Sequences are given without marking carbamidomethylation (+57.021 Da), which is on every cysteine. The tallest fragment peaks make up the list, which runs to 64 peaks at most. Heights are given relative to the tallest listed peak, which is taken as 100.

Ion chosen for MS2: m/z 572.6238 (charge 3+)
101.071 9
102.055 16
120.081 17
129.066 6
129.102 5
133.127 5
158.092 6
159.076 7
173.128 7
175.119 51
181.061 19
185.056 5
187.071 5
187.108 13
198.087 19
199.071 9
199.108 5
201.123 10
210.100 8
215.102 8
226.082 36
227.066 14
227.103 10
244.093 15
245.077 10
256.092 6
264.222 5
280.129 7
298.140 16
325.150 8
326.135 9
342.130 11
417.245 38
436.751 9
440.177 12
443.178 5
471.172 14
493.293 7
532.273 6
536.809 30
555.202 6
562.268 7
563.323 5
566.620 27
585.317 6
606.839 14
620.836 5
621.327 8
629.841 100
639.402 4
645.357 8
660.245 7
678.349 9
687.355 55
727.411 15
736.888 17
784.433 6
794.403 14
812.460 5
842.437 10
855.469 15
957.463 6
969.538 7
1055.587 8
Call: QDVDN(+0.98)ASLARLDLER
Confidence: high, 99%
Not ruled out: nothing close
PTMs: deamidation on N5
Share of listed intensity explained: 69%
Organism: Homo sapiens
Measured neutral mass: 1714.850 Da
Labelled peaks: 175.119 = y1, 417.245 = y3, 532.273 = y4, 645.357 = y5, 436.751 = y7(2+), 493.293 = y8(2+), 536.809 = y9(2+), 629.841 = y11(2+), 687.355 = y12(2+), 736.888 = y13(2+), 794.403 = y14(2+), 244.093 = b2, 158.092 = y1-17, 784.433 = y6-17, 855.469 = y7-17, 1055.587 = y9-17, 563.323 = y10-18(2+), 620.836 = y11-18(2+), 621.327 = y11-17(2+), 678.349 = y12-18(2+), 226.082 = b2-18, 227.066 = b2-17, 325.150 = b3-18, 326.135 = b3-17, 440.177 = b4-18, 555.202 = b5-18, 101.071 = a1, 566.620 = precursor-18(3+), 159.076 = internal AS, 173.128 = internal SL-28, 187.071 = internal N(+0.98)A, 187.108 = internal DV-28, 201.123 = internal SL, 215.102 = internal DV, 102.055 = imm. E

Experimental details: The sample originates from Homo sapiens. Conditions of this sample: material: T lymphocyte nuclei; extract: TiO2 phosphopeptide enrichment; silac mix: resting vs IL-2 stimulated 5 min. Digest: trypsin. MS2 fragmentation method: HCD.